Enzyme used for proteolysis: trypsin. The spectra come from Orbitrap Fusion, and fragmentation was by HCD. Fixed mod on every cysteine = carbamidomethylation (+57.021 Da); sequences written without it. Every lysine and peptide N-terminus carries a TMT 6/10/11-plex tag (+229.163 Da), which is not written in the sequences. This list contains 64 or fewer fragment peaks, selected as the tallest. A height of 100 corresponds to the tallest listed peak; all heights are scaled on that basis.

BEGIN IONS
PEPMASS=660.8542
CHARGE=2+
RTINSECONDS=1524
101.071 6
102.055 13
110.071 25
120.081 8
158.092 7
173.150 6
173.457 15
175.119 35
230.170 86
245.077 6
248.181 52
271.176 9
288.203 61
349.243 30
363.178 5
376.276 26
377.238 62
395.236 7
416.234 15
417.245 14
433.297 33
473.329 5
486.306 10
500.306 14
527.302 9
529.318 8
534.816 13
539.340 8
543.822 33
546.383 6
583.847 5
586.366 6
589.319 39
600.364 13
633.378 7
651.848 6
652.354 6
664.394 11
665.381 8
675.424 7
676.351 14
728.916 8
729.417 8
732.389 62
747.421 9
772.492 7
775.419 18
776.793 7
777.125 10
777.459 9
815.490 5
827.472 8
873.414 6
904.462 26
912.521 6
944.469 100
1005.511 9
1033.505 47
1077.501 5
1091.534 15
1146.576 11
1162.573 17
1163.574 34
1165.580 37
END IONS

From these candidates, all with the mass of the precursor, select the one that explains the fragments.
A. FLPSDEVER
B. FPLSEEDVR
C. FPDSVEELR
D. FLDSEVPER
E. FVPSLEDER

C
How many b and y ions does each candidate match? 4 for A, 4 for B, 11 for C, 4 for D and 4 for E.

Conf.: 0.99
Interpreted peaks: {"y8": 944.469, "tag ion": 230.170, "y6": 732.389, "b1": 377.238, "y2": 288.203, "b7": 1033.505, "b3": 589.319, "y1": 175.119, "a1": 349.243, "b6": 904.462, "b5": 775.419, "b4": 676.351, "y3": 417.245, "imm. E": 102.055, "a7": 1005.511, "a5": 747.421, "y2-17": 271.176, "imm. F": 120.081, "y1-17": 158.092, "prec-18^2+ isotope": 652.354, "prec-18^2+": 651.848}